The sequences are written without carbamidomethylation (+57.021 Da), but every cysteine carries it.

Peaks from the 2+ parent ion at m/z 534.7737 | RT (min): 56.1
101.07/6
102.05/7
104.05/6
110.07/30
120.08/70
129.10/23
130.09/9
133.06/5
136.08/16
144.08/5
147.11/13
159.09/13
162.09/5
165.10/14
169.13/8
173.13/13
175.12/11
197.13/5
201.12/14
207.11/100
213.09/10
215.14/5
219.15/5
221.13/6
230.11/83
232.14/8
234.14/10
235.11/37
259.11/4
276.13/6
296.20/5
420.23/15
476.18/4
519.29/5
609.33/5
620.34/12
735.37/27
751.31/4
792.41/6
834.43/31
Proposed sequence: SFVDTVCLK
Estimated probability: 0.99
Elemental formula: C47H77N11O15S | Theoretical neutral mass: 1067.5321 Da | Mass error: +0.7 ppm | Intensity explained: 56% | From protein: Solute carrier family 26 member 6 (SLC26A6, Q9BXS9) | Taxon: Homo sapiens | Precursor neutral mass: 1067.533 Da | Specificity: one end was not made by the enzyme | Residues whose order the peaks leave open: S1-F2, C7-L8
Ion assignments:
101.07/6 "none"
102.05/7 "none"
104.05/6 "none"
110.07/30 "none"
120.08/70 "imm. F"
129.10/23 "y(1)-H2O"
130.09/9 "y(1)-NH3"
133.06/5 "none"
136.08/16 "none"
144.08/5 "none"
147.11/13 "y(1)"
159.09/13 "none"
162.09/5 "none"
165.10/14 "none"
169.13/8 "none"
173.13/13 "internal-TV-CO"
175.12/11 "none"
197.13/5 "none"
201.12/14 "internal-TV"
207.11/100 "a(2)"
213.09/10 "none"
215.14/5 "none"
219.15/5 "none"
221.13/6 "none"
230.11/83 "none"
232.14/8 "none"
234.14/10 "none"
235.11/37 "b(2)"
259.11/4 "none"
276.13/6 "none"
296.20/5 "none"
420.23/15 "y(3)"
476.18/4 "internal-DTVC"
519.29/5 "y(4)"
609.33/5 "none"
620.34/12 "y(5)"
735.37/27 "y(6)"
751.31/4 "none"
792.41/6 "none"
834.43/31 "y(7)"

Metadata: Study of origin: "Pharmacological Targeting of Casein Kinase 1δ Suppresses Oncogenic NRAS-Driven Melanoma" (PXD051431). Species sampled: Homo sapiens. The study asks how oncogenic NRAS Q61 mutants are stabilised in melanoma and identifies CK1δ and the deubiquitinase USP46 as regulators. Tandem affinity purification coupled to mass spectrometry was used to find interactors of FLAG-S-tagged NRAS Q61R and USP46, compared with an empty vector control, in melanoma cells. FLAG-S tandem affinity purification (anti-FLAG gel, 3xFLAG elution, S-protein agarose), on-bead reduction, alkylation, trypsin digestion, C18 desalting; EASY-nLC 1200 with Orbitrap mass spectrometer, MaxQuant search against human UniProt. Sample conditions: material: cells; treatment: bait: FLAG-S-USP46; extract: tandem affinity purification (anti-FLAG then S-protein). Enzymatic digestion was performed using trypsin. Which instrument and fragmentation? Q Exactive and HCD.